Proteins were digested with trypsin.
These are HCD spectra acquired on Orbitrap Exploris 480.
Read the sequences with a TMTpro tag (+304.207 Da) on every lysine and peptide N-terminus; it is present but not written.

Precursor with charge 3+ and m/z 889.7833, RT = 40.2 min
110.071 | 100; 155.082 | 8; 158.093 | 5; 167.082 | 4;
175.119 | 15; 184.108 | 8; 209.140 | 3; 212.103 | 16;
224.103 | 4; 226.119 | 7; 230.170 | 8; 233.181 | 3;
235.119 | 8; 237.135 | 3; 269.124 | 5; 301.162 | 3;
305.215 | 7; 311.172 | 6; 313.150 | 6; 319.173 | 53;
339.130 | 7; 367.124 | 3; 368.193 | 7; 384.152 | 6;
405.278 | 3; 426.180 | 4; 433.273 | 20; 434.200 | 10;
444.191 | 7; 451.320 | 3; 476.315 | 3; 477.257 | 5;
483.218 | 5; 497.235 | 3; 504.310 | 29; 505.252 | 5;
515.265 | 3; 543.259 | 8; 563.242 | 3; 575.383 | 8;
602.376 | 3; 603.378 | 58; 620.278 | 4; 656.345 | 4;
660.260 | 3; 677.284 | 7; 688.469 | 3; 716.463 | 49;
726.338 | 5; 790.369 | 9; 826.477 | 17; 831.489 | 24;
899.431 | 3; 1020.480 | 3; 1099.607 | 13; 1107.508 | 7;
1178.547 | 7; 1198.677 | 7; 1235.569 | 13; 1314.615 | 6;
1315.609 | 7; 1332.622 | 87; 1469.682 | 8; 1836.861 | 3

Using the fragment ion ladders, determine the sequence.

Neutral mass 2666.328 Da (precursor m/z 889.7833, 3+).

y ions in order from the C-terminus, measured from water plus a proton (19.018):
y1 175.119: +156.101 = R
y3 319.173: +144.054 = a mass that would fit G + S
y4 434.200: +115.027 = D
y5 563.242: +129.042 = E
y6 677.284: +114.042 = N
y7 790.369: +113.085 = L/I
y9 1020.480: +230.111 = a mass that would fit M + V
y10 1107.508: +87.028 = S
y11 1178.547: +71.039 = A
y12 1235.569: +57.022 = G
y13 1332.622: +97.053 = P
y14 1469.682: +137.060 = H
y ion 1836.861: +367.179 = a gap of unknown composition
What is left from the last y ion to MH+: 830.47 = a gap of unknown composition

b series read N-terminus first; origin at a proton (1.007):
b1 433.273: +432.266 = Q with the terminal +304.21
b2 504.310: +71.037 = A
b3 603.378: +99.068 = V
b4 716.463: +113.085 = L/I
b5 831.489: +115.026 = tentatively D
b ion 1099.607: +268.118 = a mass that would fit H + M
b ion 1198.677: +99.070 = V

The steps fix QAVL<115.026><268.118>VHPGAS<230.111>LNED<144.054>R, where a mass stands for residues that they leave open. L is written for L/I.

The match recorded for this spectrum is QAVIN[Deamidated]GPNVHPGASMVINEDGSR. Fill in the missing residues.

N[Deamidated] accounts for the 115.026 gap (calc. 115.027).
GPN accounts for the 268.118 gap (calc. 268.117).
MV accounts for the 230.111 gap (calc. 230.109).
GS accounts for the 144.054 gap (calc. 144.053).
Whole peptide: calculated 2666.341 Da, measured 2666.328.

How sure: confident, 99%
Assignments: [(110.071, "immonium H"), (1332.622, "y13"), (603.378, "b3"), (319.173, "y3"), (716.463, "b4"), (504.310, "b2"), (831.489, "b5"), (433.273, "b1"), (212.103, "internal PN"), (175.119, "y1"), (1235.569, "y12"), (1099.607, "b8"), (434.200, "y4"), (790.369, "y7"), (575.383, "a3"), (1469.682, "y14"), (155.082, "internal GP"), (235.119, "internal HP"), (543.259, "internal PGASMV"), (184.108, "internal PN-CO"), (677.284, "y6"), (1315.609, "y13-H2O M+1"), (226.119, "internal PGA"), (1198.677, "b9"), (305.215, "intact tag"), (1107.508, "y10"), (1178.547, "y11"), (368.193, "internal GPNV"), (444.191, "internal PGASM"), (311.172, "internal PNV"), (384.152, "internal N[Deamidated]GPN"), (1314.615, "y13-H2O"), (313.150, "internal PGAS"), (726.338, "y14-H2O^2"), (269.124, "internal GPN"), (158.093, "y1-NH3"), (1836.861, "y18"), (405.278, "a1"), (1020.480, "y9"), (476.315, "a2"), (688.469, "a4"), (209.140, "internal VH-CO"), (237.135, "internal VH"), (563.242, "y5"), (660.260, "y6-NH3"), (301.162, "y3-H2O")]